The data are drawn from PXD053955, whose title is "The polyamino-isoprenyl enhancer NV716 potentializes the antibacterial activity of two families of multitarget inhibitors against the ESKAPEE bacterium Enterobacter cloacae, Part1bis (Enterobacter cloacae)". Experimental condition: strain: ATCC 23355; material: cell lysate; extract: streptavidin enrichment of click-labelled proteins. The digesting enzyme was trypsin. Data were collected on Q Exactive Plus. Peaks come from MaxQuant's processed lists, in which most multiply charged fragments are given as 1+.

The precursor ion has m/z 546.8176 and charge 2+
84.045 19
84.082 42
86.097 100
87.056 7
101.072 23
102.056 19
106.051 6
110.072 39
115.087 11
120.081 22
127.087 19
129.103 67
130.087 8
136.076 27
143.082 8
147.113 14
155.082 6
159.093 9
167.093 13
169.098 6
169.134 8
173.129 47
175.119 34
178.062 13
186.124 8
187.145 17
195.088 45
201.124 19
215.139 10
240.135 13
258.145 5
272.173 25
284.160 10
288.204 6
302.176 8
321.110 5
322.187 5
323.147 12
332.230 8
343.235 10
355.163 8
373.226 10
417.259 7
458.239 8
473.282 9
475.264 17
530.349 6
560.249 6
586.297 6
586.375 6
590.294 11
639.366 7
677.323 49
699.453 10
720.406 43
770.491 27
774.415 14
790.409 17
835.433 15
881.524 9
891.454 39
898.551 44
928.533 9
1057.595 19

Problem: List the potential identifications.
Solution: GHQALLQGLR
Reliability: secure, 99%

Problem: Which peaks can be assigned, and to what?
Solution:
175.119  y1
288.204  y2
473.282  y4
586.375  y5
699.453  y6
770.491  y7
898.551  y8
195.088  b2
323.147  b3
881.524  y8-NH3
167.093  a2
84.045  immonium Q-NH3
86.097  immonium L/I
101.072  immonium Q
110.072  immonium H